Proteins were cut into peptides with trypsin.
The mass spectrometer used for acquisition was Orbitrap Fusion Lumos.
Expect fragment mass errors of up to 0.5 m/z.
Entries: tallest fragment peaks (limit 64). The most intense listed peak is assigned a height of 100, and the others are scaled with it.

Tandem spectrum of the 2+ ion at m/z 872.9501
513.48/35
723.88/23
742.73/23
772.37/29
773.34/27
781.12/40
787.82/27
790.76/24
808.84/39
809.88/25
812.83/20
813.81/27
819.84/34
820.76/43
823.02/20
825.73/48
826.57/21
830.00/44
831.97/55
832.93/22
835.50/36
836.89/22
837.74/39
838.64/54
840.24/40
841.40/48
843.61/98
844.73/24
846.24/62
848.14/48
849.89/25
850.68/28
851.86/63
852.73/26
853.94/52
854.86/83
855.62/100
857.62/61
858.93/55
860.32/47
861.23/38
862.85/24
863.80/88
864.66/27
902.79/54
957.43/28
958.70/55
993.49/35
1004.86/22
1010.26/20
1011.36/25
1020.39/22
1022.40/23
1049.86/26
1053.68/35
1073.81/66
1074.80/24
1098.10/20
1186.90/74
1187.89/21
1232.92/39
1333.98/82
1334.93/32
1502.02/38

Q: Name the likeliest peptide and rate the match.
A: SPNIFIDDSQDLRPK
P(correct): 99%

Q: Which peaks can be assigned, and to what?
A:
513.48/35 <y4>
723.88/23 <?>
742.73/23 <?>
772.37/29 <y13-H2O^2+>
773.34/27 <?>
781.12/40 <y13^2+>
787.82/27 <b7>
790.76/24 <?>
808.84/39 <?>
809.88/25 <?>
812.83/20 <?>
813.81/27 <?>
819.84/34 <?>
820.76/43 <?>
823.02/20 <?>
825.73/48 <?>
826.57/21 <?>
830.00/44 <?>
831.97/55 <?>
832.93/22 <?>
835.50/36 <?>
836.89/22 <?>
837.74/39 <?>
838.64/54 <?>
840.24/40 <?>
841.40/48 <?>
843.61/98 <y7>
844.73/24 <y7 13C>
846.24/62 <?>
848.14/48 <?>
849.89/25 <?>
850.68/28 <?>
851.86/63 <?>
852.73/26 <?>
853.94/52 <?>
854.86/83 <?>
855.62/100 <?>
857.62/61 <?>
858.93/55 <?>
860.32/47 <?>
861.23/38 <?>
862.85/24 <?>
863.80/88 <?>
864.66/27 <?>
902.79/54 <b8>
957.43/28 <?>
958.70/55 <y8>
993.49/35 <?>
1004.86/22 <?>
1010.26/20 <?>
1011.36/25 <?>
1020.39/22 <?>
1022.40/23 <?>
1049.86/26 <?>
1053.68/35 <?>
1073.81/66 <y9>
1074.80/24 <y9 13C>
1098.10/20 <?>
1186.90/74 <y10>
1187.89/21 <y10 13C>
1232.92/39 <b11>
1333.98/82 <y11>
1334.93/32 <y11 13C>
1502.02/38 <b13>

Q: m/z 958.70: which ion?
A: Assignment for m/z 958.70: y8, i.e. the last 8 residues (DSQDLRPK), charge 1+.

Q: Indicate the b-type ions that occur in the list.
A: b7, b8, b11 and b13.

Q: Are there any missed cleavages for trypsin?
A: None present.